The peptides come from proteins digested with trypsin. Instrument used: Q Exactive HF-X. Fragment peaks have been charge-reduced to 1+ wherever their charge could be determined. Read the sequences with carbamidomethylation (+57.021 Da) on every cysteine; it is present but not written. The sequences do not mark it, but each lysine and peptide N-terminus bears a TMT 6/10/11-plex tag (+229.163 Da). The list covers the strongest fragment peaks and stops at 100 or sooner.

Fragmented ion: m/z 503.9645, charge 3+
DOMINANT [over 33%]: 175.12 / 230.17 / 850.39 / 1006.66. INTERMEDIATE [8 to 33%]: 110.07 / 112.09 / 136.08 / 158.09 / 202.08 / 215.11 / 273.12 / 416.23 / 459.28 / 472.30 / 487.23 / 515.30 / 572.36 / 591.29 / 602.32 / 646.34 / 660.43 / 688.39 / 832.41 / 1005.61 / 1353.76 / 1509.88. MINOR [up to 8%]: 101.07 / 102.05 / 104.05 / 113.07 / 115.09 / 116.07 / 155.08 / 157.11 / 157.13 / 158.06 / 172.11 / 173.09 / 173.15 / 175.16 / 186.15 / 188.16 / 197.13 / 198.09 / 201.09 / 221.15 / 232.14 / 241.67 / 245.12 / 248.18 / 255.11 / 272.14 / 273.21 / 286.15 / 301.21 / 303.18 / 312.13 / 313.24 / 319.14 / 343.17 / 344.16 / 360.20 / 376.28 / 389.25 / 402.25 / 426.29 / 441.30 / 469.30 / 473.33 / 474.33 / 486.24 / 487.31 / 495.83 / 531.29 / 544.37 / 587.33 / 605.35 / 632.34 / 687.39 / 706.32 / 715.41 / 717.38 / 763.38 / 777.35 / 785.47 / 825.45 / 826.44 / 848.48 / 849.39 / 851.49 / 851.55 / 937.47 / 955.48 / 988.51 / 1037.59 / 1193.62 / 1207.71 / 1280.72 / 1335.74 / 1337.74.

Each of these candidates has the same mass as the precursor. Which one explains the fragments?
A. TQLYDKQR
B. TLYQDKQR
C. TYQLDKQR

It's A: TQLYDKQR.

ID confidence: 0.95
Annotation: 175.12: y1+; 303.18: y2+; 660.43: y3+; 459.28: b2+; 572.36: b3+; 1207.71: b6+; 157.11: y1-H2O+; 158.09: y1-NH3+; 286.15: y2-NH3+; 544.37: a3+; 1509.88: prec+; 101.07: imm Q; 112.09: imm R-NH3; 136.08: imm Y; 230.17: intact tag